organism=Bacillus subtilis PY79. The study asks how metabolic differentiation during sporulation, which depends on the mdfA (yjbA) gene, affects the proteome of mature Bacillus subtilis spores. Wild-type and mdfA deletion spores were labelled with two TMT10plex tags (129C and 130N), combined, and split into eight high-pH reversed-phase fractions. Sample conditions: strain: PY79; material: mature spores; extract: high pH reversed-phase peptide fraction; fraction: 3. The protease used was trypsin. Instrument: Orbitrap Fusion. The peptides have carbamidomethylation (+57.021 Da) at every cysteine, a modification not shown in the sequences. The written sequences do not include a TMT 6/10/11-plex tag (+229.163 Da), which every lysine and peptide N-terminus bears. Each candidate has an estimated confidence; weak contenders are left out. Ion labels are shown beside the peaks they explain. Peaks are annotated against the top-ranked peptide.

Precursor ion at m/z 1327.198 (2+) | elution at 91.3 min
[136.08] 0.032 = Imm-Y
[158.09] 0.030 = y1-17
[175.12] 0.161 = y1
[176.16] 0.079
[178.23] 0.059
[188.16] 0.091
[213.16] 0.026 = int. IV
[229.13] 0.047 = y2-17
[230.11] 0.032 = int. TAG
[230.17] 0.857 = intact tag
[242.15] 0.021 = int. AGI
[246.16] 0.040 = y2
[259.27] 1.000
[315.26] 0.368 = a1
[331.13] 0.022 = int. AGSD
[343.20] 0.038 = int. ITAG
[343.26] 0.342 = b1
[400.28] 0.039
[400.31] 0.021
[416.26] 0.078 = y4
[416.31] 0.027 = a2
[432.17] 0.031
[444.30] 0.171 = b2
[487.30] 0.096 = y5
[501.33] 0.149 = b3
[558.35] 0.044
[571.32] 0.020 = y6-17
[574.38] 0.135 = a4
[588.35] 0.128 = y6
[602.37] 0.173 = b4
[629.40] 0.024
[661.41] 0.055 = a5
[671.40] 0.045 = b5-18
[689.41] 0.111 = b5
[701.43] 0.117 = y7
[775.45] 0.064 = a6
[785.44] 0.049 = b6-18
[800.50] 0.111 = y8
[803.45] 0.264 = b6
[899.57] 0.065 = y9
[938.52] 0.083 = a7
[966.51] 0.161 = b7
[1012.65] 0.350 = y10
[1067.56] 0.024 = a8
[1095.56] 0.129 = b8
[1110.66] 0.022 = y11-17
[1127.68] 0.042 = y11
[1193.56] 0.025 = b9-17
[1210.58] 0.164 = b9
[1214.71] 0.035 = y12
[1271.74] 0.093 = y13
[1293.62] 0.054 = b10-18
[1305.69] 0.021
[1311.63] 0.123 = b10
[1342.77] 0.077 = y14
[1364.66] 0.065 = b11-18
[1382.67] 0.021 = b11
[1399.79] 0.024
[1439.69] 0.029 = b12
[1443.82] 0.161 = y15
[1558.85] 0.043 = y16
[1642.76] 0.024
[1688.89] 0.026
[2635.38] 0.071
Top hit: ITGTSNYEDTAGSDIVVITAGIAR
Match probability: 99%
Close rivals: none
Elemental formula: C111[13C]4H190N29[15N]O41
Theoretical neutral mass: 2652.3809 Da
Matched intensity: 78%
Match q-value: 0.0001
Protein match: Malate dehydrogenase (mdh, P49814)
Neutral mass: 2652.381 Da
Order taken from the database: G21-I22